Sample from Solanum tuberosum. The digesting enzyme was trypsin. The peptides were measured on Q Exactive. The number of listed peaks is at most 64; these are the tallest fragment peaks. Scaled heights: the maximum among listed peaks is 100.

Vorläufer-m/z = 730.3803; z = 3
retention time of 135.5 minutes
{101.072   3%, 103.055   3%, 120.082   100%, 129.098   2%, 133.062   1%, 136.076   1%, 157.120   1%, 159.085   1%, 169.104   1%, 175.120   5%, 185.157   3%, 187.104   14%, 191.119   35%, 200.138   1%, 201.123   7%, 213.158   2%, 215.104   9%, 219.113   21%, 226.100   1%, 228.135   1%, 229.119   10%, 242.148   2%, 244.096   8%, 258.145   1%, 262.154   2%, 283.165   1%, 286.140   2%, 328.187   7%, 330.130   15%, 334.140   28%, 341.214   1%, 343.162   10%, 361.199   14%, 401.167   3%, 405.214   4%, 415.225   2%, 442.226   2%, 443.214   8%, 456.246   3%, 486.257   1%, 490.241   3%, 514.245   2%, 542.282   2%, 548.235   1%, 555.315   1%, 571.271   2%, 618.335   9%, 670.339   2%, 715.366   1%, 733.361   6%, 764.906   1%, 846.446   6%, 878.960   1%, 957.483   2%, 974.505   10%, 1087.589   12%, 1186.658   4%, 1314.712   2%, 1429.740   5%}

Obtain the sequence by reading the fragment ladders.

The precursor appears at m/z 730.3803 with charge 3+; its neutral mass is 2188.119 Da.

y series, reading in from the C-terminus, initial value water plus a proton (19.018):
y1 175.120: +156.102 = R
y2 361.199: +186.079 = W
y3 490.241: +129.042 = E
y4 618.335: +128.094 = K
y5 733.361: +115.026 = D
y6 846.446: +113.085 = L/I
y7 974.505: +128.059 = Q
y8 1087.589: +113.084 = L/I
y9 1186.658: +99.069 = V
y10 1314.712: +128.054 = Q
y11 1429.740: +115.028 = D
From the last y ion up to MH+: 759.39 = a stretch that the mass alone does not identify

b ions read from the N-terminal end; the starting point is a proton (1.007):
b2 219.113: +218.106 = a gap consistent with A + F
b3 334.140: +115.027 = D
b5 548.235: +214.095 = a gap consistent with D + V

The complement of y 1429.740 lies 212.16 from b 548.235: a gap consistent with L/I + V

These steps get as far as [gap 218.106]D[gap 214.095][gap 212.16]DQVLQLDKEWR, leaving the gaps open. L = Leu or Ile.

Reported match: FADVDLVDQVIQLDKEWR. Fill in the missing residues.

FA weighs 218.106, for the gap of 218.106.
VD weighs 214.095, for the gap of 214.095.
LV weighs 212.152, for the gap of 212.16.
Its calculated mass is 2188.116 Da, and the precursor gives 2188.119.

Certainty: very strong, 99%
Fragment matches: {"y1": 175.120, "y2": 361.199, "y3": 490.241, "y4": 618.335, "y5": 733.361, "y6": 846.446, "y7": 974.505, "y8": 1087.589, "y9": 1186.658, "y10": 1314.712, "y11": 1429.740, "y12++": 764.906, "y14++": 878.960, "b2": 219.113, "b3": 334.140, "b5": 548.235, "y7-NH3": 957.483, "a2": 191.119, "internal QV-CO": 200.138, "internal DL-CO": 201.123, "internal LV": 213.158, "internal DV": 215.104, "internal QV": 228.135, "internal DL": 229.119, "internal IQ": 242.148, "internal KE": 258.145, "internal ADV": 286.140, "internal VDL": 328.187, "internal DVD": 330.130, "internal VDQ": 343.162, "internal ADVD": 401.167, "internal VDQV": 442.226, "internal DVDL": 443.214, "internal LVDQ": 456.246, "internal LDKE": 486.257, "Imm-Q": 101.072, "Imm-F": 120.082}